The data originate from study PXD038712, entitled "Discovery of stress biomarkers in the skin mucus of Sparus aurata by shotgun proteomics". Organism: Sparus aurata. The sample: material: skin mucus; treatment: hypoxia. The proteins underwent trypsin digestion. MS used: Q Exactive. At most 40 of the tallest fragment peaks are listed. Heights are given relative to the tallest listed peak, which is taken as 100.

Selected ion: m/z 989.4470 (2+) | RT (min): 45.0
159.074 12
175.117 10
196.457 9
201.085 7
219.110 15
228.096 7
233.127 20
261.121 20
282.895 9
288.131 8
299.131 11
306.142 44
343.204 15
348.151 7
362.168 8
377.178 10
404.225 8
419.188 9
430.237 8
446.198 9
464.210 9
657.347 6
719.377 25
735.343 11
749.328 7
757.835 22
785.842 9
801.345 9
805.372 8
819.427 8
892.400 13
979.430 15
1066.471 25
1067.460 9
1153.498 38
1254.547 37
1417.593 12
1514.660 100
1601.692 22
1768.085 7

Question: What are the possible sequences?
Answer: SAFASPYTSSSSSNSSSPAR
Confidence in the match: 0.99

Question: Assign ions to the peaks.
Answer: b2 159.07 | y1 175.12 | AF internal 219.11 | PY-CO internal 233.13 | PY internal 261.12 | b3-H2O 288.13 | b3 306.14 | y3 343.20 | SPY internal 348.15 | PYT internal 362.17 | b4 377.18 | ASPY internal 419.19 | y4 430.24 | b5-H2O 446.20 | b5 464.21 | y15-NH3++ 749.33 | y15++ 757.84 | y16++ 801.35 | y8 805.37 | y9 892.40 | y10 979.43 | y11 1066.47 | y12 1153.50 | y13 1254.55 | y14 1417.59 | y15 1514.66 | y16 1601.69

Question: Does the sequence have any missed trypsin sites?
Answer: There are none.

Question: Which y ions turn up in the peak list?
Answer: y1, y3, y4, y8, y9, y10, y11, y12, y13, y14, y15 and y16.

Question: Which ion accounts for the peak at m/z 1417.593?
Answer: The peak at m/z 1417.593 belongs to y14, i.e. the last 14 residues (YTSSSSSNSSSPAR), charge 1+.

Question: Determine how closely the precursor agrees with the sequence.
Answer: By calculation the m/z is 989.4429, which means an error of +4.2 ppm.